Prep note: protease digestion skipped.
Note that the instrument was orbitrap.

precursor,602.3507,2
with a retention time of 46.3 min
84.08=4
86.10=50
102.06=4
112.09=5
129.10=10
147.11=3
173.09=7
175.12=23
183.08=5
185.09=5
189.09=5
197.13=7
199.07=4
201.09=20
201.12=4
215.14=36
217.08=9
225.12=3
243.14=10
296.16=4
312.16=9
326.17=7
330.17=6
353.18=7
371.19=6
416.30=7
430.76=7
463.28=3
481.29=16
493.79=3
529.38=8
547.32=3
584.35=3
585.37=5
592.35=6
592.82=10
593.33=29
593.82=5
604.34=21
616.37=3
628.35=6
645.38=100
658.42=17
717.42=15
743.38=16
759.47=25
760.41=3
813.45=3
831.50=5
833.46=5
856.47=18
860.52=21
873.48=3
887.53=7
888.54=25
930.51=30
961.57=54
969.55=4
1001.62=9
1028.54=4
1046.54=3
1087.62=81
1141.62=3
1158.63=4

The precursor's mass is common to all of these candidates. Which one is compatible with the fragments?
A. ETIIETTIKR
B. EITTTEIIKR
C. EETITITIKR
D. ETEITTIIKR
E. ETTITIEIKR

EITTTEIIKR, option B. The b and y ions that match come to 4 for A, 10 for B, 2 for C, 3 for D and 4 for E.

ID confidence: 99%
Peak identities:
84.08 immonium K-NH3
86.10 immonium L/I
102.06 a1
112.09 immonium R-NH3
175.12 y1
215.14 a2
225.12 b2-H2O
243.14 b2
326.17 b3-H2O
416.30 y3
430.76 y7^2
481.29 y8^2
529.38 y4
658.42 y5
759.47 y6
860.52 y7
961.57 y8
Further peaks fit a co-eluting peptide: DTILDVRSQR (2+, m/z 601.83): b2 217.08, b3 330.17, y5 645.38, y6 760.41, b7 813.45, b9 1028.54, y9 1087.62